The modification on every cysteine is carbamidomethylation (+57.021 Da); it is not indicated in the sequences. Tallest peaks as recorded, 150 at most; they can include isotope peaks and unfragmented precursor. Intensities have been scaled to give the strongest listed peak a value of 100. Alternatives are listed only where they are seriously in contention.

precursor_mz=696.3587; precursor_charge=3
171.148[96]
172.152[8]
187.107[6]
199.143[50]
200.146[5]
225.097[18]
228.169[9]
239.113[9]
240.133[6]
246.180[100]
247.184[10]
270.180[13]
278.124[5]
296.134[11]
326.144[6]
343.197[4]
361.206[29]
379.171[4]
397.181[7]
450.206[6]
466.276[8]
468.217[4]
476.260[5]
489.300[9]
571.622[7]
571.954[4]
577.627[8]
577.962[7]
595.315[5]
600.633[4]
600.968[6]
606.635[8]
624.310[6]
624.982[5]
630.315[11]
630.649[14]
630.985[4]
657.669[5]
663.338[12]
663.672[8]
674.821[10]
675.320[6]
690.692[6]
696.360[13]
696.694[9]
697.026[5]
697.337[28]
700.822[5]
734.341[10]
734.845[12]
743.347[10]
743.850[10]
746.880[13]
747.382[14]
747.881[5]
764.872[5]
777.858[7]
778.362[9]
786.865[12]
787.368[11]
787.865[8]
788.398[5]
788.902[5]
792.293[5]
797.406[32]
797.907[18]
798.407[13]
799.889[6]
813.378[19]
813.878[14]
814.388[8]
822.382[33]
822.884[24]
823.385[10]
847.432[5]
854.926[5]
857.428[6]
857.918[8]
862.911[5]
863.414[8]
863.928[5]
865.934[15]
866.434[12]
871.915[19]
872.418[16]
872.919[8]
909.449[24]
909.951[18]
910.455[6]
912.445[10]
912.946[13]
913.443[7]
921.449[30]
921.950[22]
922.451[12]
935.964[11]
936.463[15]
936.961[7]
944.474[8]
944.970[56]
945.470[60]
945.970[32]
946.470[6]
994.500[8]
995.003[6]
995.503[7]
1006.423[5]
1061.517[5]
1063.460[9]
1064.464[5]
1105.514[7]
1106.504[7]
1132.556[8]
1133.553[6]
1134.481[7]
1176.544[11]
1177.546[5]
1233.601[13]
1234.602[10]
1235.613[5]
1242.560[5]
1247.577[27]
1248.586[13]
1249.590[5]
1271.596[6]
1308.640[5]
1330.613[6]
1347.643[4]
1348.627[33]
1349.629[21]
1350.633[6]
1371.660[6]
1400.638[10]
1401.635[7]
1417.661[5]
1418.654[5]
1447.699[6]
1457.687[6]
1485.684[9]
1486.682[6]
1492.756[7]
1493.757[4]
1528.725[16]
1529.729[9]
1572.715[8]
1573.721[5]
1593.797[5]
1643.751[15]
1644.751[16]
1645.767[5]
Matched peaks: 246.180 is y2, 361.206 is y3, 489.300 is y4, 747.382 is y6, 1308.640 is y10, 1492.756 is y12, 746.880 is y12^2+, 1593.797 is y13, 797.406 is y13^2+, 865.934 is y14^2+, 909.449 is y15^2+, 606.635 is y15^3+, 944.970 is y16^2+, 630.315 is y16^3+, 994.500 is y17^2+, 663.338 is y17^3+, 199.143 is b2, 270.180 is b3, 595.315 is b6, 799.889 is b14^2+, 863.928 is b15^2+, 921.449 is b16^2+, 228.169 is y2-18, 343.197 is y3-18, 788.398 is y13-18^2+, 857.428 is y14-17^2+, 935.964 is y16-18^2+, 936.463 is y16-17^2+, 476.260 is b5-18, 854.926 is b15-18^2+, 912.445 is b16-18^2+, 171.148 is a2, 696.360 is p^3+, 225.097 is internal-SH, 239.113 is internal-HT, 278.124 is internal-ASH-18, 296.134 is internal-ASH, 326.144 is internal-SHT, 397.181 is internal-ASHT, 172.152 is a2 M+1, 200.146 is b2 M+1, 247.184 is y2 M+1, 630.649 is y16^3+ M+1, 630.985 is y16^3+ M+2, 663.672 is y17^3+ M+1, 696.694 is p^3+ M+1, 697.026 is p^3+ M+2, 788.902 is y13-18^2+ M+1, 797.907 is y13^2+ M+1, 798.407 is y13^2+ M+2, 866.434 is y14^2+ M+1, 909.951 is y15^2+ M+1, 910.455 is y15^2+ M+2, 912.946 is b16-18^2+ M+1, 913.443 is b16-18^2+ M+2, 921.950 is b16^2+ M+1, 922.451 is b16^2+ M+2, 936.961 is y16-17^2+ M+1, 945.470 is y16^2+ M+1, 945.970 is y16^2+ M+2, 946.470 is y16^2+ M+3, 995.003 is y17^2+ M+1, 995.503 is y17^2+ M+2, 1493.757 is y12 M+1
Best match: VVASHTAIFREEEEKN(deam)VK, near certain, 99%
Chemical formula: C91H147N25O31
Protein match: 30S ribosomal protein S1 (rpsA, A5FG81)
Location: 536-553
Species: Flavobacterium johnsoniae
Measured neutral mass: 2086.054 Da
Order not shown by the fragments: A7-I8, F9-E12, V17-K18

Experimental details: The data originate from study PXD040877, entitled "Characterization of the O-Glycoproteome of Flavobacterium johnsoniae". The biological material was derived from Flavobacterium johnsoniae UW101. Sample details: strain: UW101; material: soluble fraction; extract: SDS-PAGE gel bands, trypsin digest. Digest: trypsin. The mass spectrometer used for acquisition was Orbitrap Fusion Lumos.